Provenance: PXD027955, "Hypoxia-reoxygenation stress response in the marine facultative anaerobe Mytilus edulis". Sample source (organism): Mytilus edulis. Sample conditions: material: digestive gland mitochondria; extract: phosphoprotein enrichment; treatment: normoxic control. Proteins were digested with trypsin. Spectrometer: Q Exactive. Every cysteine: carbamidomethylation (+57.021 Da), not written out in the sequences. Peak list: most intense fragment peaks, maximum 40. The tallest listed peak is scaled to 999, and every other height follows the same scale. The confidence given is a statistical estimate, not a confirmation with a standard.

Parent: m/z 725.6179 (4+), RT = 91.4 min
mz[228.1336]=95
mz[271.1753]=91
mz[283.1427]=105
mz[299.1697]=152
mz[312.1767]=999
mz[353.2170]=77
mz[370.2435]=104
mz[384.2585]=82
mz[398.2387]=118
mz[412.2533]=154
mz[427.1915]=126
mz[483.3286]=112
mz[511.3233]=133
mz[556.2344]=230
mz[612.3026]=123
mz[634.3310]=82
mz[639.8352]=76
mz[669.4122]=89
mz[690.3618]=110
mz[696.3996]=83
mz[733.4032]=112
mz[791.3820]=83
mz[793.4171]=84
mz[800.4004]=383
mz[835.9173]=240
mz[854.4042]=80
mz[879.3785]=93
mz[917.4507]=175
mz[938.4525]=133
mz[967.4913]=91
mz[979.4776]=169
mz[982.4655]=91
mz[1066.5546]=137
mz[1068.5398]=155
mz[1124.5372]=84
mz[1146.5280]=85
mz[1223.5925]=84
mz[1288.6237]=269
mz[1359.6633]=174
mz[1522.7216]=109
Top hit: VAGGLLPSGGQEYAGYTLNLGNSRPDHR
Estimated confidence: high
Theoretical neutral mass: 2898.4373 Da
Precursor error: +1.8 ppm
Matched intensity: 57%
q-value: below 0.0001
Taxon: Mytilus edulis
Residues the ladder does not order: V1-G3, G4-L5, S8-E12, G15-Y16, L18-L20, G21-D26, H27-R28
Ions assigned:
| m/z | ion |
|---|---|
| 312.1767 | y2 |
| 938.4525 | y8 |
| 639.8352 | y11++ |
| 690.3618 | y12++ |
| 800.4004 | y14++ |
| 835.9173 | y15++ |
| 917.4507 | y16++ |
| 1146.5280 | y21++ |
| 228.1336 | b3 |
| 398.2387 | b5 |
| 511.3233 | b6 |
| 1066.5546 | b12 |
| 370.2435 | a5 |
| 483.3286 | a6 |
| 299.1697 | internal-AGGL |
| 427.1915 | internal-PSGGQ |
| 556.2344 | internal-PSGGQE |